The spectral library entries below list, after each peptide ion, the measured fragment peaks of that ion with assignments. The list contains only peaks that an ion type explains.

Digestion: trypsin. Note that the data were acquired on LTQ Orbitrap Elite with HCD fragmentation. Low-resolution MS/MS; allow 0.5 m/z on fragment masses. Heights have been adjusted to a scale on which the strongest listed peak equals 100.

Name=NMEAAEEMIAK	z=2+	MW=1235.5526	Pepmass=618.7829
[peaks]
129.06[13] "y1-H2O"
147.06[18] "y1"
201.13[11] "y2-NH3"
218.08[85] "y2 or a2"
229.04[20] "b2-NH3"
246.10[57] "b2"
331.32[16] "y3"
358.09[10] "b3-NH3"
375.11[26] "b3"
429.22[10] "b4-NH3"
462.37[19] "y4"
591.29[10] "y5"
610.07[21] "parent-H2O²⁺"
720.36[25] "y6"
721.42[10] "y6 13C"
791.51[42] "y7"
792.42[13] "y7 13C"
862.52[70] "y8"
863.59[33] "y8 13C"
973.50[20] "y9-H2O"
974.50[13] "y9-H2O 13C"
991.50[100] "y9"
992.50[46] "y9 13C"
$$$$
Certainty: confident, 99%